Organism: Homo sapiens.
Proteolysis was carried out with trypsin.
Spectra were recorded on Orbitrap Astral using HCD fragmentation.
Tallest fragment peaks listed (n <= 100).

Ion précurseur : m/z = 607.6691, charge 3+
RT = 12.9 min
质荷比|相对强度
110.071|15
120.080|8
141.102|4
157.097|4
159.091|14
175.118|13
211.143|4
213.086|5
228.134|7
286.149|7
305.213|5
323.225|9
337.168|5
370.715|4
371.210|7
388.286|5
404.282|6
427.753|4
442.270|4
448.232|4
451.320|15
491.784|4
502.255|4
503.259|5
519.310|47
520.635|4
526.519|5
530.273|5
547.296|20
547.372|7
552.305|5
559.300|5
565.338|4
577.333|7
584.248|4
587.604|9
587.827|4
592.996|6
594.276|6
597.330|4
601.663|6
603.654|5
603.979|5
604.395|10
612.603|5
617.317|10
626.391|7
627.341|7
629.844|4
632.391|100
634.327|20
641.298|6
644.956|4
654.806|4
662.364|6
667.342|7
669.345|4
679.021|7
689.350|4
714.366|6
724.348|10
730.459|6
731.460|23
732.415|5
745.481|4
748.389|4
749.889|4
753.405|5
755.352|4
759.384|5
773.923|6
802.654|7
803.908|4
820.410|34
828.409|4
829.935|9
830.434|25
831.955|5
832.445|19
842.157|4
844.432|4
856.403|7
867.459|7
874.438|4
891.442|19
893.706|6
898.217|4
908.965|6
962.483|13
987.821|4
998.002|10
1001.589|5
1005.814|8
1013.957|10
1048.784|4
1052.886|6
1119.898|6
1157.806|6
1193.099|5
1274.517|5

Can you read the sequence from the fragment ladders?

The neutral mass calculated from the precursor m/z 607.6691 and charge 3+ is 1819.985 Da.

The y ladder begins at 19.018 (water plus a proton) and is read from the C-terminus:
y1 175.118: +156.100 = R
y ion 547.296: +372.178 = a mass that would fit W + W
y ion 634.327: +87.031 = S
y ion 820.410: +186.083 = W
y ion 891.442: +71.032 = A
y ion 962.483: +71.041 = A
Remaining mass between the last y ion and MH+: 858.51 = an unassigned stretch

b series read N-terminus first; origin at a proton (1.007):
b1 404.282: +403.275 = V with the terminal +304.21
b2 519.310: +115.028 = D
b3 632.391: +113.081 = L/I
b4 731.460: +99.069 = V
b ion 1001.589: +270.129 = a gap, perhaps N + R

Across the two ladders, b 731.460 to the complement of y 962.483: 128.06 = Q

Reading, N- to C-terminus: [+304.2071]-VDLVQAAWS<gap 372.178>R (unresolved stretches are given as masses). L is written for L/I.

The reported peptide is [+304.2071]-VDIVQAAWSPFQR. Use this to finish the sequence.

372.178 Da is PFQ, whose residues add up to 372.180.
Total: 1819.991 Da calculated, 1819.985 Da from the precursor.

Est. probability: 0.99
Assigned peaks: 175.118 is y1; 547.296 is y4; 634.327 is y5; 820.410 is y6; 891.442 is y7; 962.483 is y8; 404.282 is b1; 519.310 is b2; 632.391 is b3; 731.460 is b4; 1001.589 is b7; 286.149 is y2-NH3; 530.273 is y4-NH3; 604.395 is a3; 601.663 is precursor-H2O+++; 228.134 is internal VQ; 120.080 is F immonium; 159.091 is W immonium; 305.213 is tag ion